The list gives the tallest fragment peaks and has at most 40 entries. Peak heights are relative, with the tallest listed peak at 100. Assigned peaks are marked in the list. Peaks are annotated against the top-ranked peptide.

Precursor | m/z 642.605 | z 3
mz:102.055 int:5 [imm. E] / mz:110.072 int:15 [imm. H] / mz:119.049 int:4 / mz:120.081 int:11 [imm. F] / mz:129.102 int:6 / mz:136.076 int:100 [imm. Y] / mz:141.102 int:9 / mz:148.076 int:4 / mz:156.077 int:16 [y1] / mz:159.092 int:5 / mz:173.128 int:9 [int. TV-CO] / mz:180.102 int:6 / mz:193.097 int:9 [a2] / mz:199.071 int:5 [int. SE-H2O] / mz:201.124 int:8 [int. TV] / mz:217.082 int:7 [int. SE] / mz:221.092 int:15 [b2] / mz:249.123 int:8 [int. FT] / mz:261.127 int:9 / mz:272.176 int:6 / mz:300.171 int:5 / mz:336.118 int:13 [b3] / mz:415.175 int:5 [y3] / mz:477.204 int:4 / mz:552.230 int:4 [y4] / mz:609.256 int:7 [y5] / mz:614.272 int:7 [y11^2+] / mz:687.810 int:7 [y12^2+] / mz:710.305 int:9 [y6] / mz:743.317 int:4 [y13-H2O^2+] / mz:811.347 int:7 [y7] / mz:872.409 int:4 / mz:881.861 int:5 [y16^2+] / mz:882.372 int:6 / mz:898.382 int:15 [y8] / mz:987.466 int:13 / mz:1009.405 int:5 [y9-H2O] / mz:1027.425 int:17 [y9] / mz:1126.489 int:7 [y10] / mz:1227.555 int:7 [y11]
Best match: YGDSEFTVQ(deam)STTGHC(cam)VH [0.99]
PTMs: deamidation on Q9 and carbamidomethylation on C15 | Explained intensity: 80% | Protein: Heterogeneous nuclear ribonucleoprotein F (HNRNPF, P52597) | Protein positions: 276-292 | Species: Homo sapiens | Measured neutral mass: 1924.793 Da | Residues whose order the peaks leave open: S4-E5, C15-V16

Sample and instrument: The sample is from Homo sapiens. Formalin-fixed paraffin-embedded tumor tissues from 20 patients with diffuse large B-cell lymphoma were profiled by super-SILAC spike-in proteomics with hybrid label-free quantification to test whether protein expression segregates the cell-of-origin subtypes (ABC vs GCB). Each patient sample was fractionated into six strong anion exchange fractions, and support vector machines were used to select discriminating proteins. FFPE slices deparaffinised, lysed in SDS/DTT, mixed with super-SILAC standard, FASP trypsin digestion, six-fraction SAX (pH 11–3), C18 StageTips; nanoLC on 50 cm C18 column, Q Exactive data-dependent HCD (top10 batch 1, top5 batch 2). The sample: material: formalin-fixed paraffin-embedded tumor tissue; clinical group: diffuse large B-cell lymphoma; mixed: patient tumor and super-SILAC cell line standard; extract: tryptic peptides, strong anion exchange fractionation. Ions fragmented via HCD.